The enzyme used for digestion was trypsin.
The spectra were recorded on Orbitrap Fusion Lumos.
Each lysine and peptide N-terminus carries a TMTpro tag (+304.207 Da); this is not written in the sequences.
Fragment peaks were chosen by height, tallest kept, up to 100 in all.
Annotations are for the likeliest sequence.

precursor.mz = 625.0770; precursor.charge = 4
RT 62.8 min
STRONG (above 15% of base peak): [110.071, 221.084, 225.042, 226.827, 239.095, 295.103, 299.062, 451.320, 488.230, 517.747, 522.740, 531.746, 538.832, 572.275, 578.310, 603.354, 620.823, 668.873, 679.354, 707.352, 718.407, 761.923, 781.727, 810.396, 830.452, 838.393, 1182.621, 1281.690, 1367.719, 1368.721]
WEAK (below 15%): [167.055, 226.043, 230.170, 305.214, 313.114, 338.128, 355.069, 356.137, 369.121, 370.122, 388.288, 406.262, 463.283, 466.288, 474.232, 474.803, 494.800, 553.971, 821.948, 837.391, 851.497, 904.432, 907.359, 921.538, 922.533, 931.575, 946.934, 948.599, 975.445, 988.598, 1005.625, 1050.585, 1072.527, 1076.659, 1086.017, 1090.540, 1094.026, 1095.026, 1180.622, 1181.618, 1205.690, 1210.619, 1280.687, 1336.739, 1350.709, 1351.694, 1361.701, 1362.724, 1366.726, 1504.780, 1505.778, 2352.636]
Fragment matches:
y1: 451.320
y5: 948.599
y5++: 474.803
y6: 1005.625
y7: 1076.659
y7++: 538.832
y8: 1205.690
y8++: 603.354
y9: 1336.739
y9++: 668.873
y10++: 718.407
y11++: 761.923
y12++: 830.452
y12+++: 553.971
b1: 406.262
b2: 463.283
b3: 578.310
b4: 707.352
b5: 838.393
b6: 975.445
b6++: 488.230
b7++: 531.746
y5-NH3: 931.575
y5-NH3++: 466.288
y6-NH3: 988.598
y6-NH3++: 494.800
b7-H2O++: 522.740
b8-H2O++: 572.275
a4: 679.354
a5: 810.396
precursor-NH3++++: 620.823
int. MHS-H2O: 338.128
int. MHS: 356.137
imm H: 110.071
intact tag: 305.214
Proposed sequence: TGDEMHSVMEAGPMLRK [99%]
PTMs: only the fixed ones; Calculated mass: 2496.2784 Da; Precursor error: +0.2 ppm